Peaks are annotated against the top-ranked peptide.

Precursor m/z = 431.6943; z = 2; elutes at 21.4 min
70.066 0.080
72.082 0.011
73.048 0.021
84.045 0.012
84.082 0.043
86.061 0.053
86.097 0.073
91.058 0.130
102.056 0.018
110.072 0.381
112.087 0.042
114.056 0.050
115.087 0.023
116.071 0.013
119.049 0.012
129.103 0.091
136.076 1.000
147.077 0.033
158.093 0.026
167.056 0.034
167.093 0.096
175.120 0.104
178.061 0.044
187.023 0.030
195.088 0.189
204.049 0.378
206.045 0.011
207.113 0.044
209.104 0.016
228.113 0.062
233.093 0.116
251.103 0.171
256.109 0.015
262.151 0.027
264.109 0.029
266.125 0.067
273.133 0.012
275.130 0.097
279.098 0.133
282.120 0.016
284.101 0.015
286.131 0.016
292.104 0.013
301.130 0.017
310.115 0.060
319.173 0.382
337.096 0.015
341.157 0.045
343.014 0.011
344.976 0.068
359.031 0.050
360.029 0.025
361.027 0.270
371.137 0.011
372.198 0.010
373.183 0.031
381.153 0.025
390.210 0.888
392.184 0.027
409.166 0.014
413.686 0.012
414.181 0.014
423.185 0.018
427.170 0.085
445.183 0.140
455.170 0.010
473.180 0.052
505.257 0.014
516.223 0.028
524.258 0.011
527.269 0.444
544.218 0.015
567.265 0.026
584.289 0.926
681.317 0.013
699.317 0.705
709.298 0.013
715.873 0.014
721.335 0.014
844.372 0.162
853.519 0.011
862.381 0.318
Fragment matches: y1 at 175.120, y2 at 262.151, y3 at 319.173, y4 at 390.210, y5 at 527.269, y6 at 584.289, y7 at 699.317, b2 at 279.098, b4 at 473.180, b5 at 544.218, y1-NH3 at 158.093, y4-H2O at 372.198, y4-NH3 at 373.183, y6-NH3 at 567.265, y7-H2O++ at 341.157, b4-H2O at 455.170, a2 at 251.103, a4 at 445.183, a5 at 516.223, parent-NH3++ at 423.185, parent at 862.381, internal GH-CO at 167.093, internal GH at 195.088, internal HA at 209.104, internal GHA at 266.125, internal DGH at 310.115, internal DGHA at 381.153, Imm-H at 110.072, Imm-R-NH3 at 112.087, Imm-Y at 136.076
Peptide matches: {"YDGHAGSR": "99%"}
PTMs: none | Molecular formula: C35H51N13O13 | Bond coverage: 7 of 7 | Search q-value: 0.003 | Organism: Homo sapiens

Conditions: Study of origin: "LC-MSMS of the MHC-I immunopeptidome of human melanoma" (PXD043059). The sample was prepared from Homo sapiens. Experimental condition: extract: MHC class I immunoprecipitated peptides. Protease treatment was omitted before the peptides were measured. Source instrument: orbitrap.